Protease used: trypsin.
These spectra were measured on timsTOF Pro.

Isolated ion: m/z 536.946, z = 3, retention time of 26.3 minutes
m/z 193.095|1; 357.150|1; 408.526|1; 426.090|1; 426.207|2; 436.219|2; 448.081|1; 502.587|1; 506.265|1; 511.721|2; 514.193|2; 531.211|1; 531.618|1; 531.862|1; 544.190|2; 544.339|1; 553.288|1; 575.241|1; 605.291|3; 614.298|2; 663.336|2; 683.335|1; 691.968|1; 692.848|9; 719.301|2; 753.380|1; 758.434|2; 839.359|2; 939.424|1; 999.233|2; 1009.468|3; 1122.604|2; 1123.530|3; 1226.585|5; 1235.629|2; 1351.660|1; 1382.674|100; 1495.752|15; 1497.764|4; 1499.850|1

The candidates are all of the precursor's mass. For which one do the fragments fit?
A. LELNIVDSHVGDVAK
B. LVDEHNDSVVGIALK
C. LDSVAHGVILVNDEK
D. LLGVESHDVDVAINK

D, sequence LLGVESHDVDVAINK.

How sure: 0.90
Matched peaks: 1382.67 is y13, 1495.75 is y14, 1226.59 is y11, 605.29 is y11-NH3²⁺, 663.34 is y12²⁺, 758.43 is y7, 1235.63 is b12, 426.21 is b8²⁺, 544.34 is y5, 683.34 is y13-NH3²⁺